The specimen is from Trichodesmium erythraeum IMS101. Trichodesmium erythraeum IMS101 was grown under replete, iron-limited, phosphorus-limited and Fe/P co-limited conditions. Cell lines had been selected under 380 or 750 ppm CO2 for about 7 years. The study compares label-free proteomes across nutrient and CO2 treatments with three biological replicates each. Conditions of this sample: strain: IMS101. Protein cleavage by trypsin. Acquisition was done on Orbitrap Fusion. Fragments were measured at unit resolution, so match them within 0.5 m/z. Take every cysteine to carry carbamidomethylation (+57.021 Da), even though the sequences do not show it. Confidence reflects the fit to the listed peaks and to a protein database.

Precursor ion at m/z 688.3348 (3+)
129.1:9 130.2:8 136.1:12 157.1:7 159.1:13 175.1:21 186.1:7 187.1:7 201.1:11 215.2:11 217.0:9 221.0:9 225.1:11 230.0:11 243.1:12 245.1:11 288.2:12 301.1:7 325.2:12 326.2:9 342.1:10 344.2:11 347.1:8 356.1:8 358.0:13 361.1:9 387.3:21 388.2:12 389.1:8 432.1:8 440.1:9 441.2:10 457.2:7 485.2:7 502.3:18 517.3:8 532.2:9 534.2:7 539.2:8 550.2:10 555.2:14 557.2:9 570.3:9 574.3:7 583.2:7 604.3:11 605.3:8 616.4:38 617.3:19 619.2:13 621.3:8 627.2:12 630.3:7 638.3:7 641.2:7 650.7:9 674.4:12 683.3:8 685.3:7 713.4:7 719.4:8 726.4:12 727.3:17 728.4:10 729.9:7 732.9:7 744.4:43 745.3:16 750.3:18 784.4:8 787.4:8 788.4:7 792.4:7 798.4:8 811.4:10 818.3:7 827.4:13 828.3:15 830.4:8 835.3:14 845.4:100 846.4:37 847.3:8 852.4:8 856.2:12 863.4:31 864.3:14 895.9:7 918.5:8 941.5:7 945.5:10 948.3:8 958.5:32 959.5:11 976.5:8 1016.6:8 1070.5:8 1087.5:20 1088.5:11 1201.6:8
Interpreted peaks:
175.1  y1 +R
288.2  y2 +L
387.3  y3 +V
502.3  y4 +D
616.4  y5 +N
744.4  y6 +Q
845.4  y7 +T
958.5  y8 +I
1087.5  y9 +E
129.1  b2 +AG
186.1  b3 +G
243.1  b4 +G
532.2  b6 +EC
619.2  b7 +S
750.3  b8 +M
863.4  b9 +L
432.1  b9++
976.5  b10 +L
157.1  y1-H2O
485.2  y4-NH3
726.4  y6-H2O
727.3  y6-NH3
827.4  y7-H2O
941.5  y8-NH3
1070.5  y9-NH3
225.1  b4-H2O
617.3  y5 M+1
745.3  y6 M+1
864.3  b9 M+1
959.5  y8 M+1
1088.5  y9 M+1
Proposed peptides: {"AGGGECSMLLEITQNDVLR": "very high"}
Modifications: only the fixed ones
Molecular formula: C84H143N25O31S2
Precursor error: +0.1 ppm
Backbone bonds with an ion: 16 of 18
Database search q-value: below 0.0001
Observed mass: 2061.983 Da
Order not fixed by the main ion series: A1-G2, E5-C6